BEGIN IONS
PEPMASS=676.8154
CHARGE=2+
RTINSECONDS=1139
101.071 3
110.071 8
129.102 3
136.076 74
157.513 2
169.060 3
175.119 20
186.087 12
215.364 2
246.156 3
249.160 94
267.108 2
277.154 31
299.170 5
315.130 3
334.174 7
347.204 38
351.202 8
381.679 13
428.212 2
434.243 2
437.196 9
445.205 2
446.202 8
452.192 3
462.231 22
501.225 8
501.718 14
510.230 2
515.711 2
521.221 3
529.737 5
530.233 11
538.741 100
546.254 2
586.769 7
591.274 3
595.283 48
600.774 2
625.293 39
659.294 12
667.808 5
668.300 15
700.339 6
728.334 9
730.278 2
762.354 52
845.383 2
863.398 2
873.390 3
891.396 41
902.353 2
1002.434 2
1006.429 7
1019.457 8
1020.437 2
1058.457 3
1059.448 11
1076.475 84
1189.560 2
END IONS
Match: YLGQEHYDTAR
Estimated confidence: firm, 99%
Mods: none
Precursor mass error: +0.4 ppm
Intensity explained: 95%
Backbone bonds with an ion: 10 of 10
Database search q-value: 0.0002
From protein: ATP synthase subunit beta (atpD, Q0RDB4)
Taxon: Frankia alni
Precursor neutral mass: 1351.616 Da
Order taken from the database: none
Peak labels: 101.07 -> imm. Q | 110.07 -> imm. H | 136.08 -> imm. Y | 175.12 -> y1 | 186.09 -> int. GQ | 246.16 -> y2 | 249.16 -> a2 | 267.11 -> int. EH | 277.15 -> b2 | 299.17 -> int. LGQ | 315.13 -> int. GQE | 334.17 -> b3 | 347.20 -> y3 | 381.68 -> y6^2 | 428.21 -> int. LGQE | 437.20 -> b7-H2O^2 | 445.21 -> b4-NH3 | 446.20 -> b7^2 | 452.19 -> int. GQEH | 462.23 -> b4 | 501.23 -> y8-H2O^2 | 501.72 -> y8-NH3^2 | 510.23 -> y8^2 | 529.74 -> y9-H2O^2 | 530.23 -> y9-NH3^2 | 538.74 -> y9^2 | 586.77 -> y10-NH3^2 | 591.27 -> b5 | 595.28 -> y10^2 | 625.29 -> y5 | 667.81 -> precursor-H2O^2 | 668.30 -> precursor-NH3^2 | 700.34 -> a6 | 728.33 -> b6 | 762.35 -> y6 | 863.40 -> a7 | 873.39 -> b7-H2O | 891.40 -> b7 | 1002.43 -> y8-NH3 | 1006.43 -> b8 | 1019.46 -> y8 | 1058.46 -> y9-H2O | 1059.45 -> y9-NH3 | 1076.48 -> y9 | 1189.56 -> y10

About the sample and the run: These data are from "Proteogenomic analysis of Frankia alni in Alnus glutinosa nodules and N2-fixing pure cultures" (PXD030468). The origin of the sample is Frankia alni. Sample details: strain: ACN14a. The digestion used trypsin. The measurements were made on Q Exactive HF.